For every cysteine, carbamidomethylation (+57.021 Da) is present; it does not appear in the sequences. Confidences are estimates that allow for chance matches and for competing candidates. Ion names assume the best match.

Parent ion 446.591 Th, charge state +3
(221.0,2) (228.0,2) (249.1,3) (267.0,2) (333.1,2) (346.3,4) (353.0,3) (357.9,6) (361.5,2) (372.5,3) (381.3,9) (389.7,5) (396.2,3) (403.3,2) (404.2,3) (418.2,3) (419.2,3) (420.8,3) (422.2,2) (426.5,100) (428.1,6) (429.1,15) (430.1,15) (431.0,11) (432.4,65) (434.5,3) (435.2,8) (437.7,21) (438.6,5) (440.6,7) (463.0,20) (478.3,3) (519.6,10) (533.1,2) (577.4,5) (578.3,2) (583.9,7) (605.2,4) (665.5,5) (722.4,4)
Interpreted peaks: y4 (478.3), y5 +V (577.4), y6(2+) +H (357.9), y8(2+) +PL (463.0), y9(2+) +I (519.6), b6(2+) (381.3), b3-H2O (396.2), y5 iso1 (578.3)
ID: EK(+43.01)IPLHVFSPK
How sure: uncertain, 60%
Competing matches: (+43.01)-EKIPLHVFSPK [outside chance, 25%]
Same sequence; the site is what is uncertain.
Precursor neutral mass: 1336.751 Da

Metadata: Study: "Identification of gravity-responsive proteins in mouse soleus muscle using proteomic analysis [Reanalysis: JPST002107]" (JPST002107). Sample: Mus musculus. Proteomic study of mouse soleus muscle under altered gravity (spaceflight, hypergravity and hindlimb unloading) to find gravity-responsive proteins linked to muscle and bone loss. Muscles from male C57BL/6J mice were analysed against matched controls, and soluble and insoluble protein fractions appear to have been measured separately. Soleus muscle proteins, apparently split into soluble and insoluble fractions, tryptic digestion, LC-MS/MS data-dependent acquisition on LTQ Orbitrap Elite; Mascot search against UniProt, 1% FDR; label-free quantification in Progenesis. Peptides were produced with trypsin as the protease. Instrument: LTQ Orbitrap Elite, CID. Fragment m/z values are accurate only to about 0.5.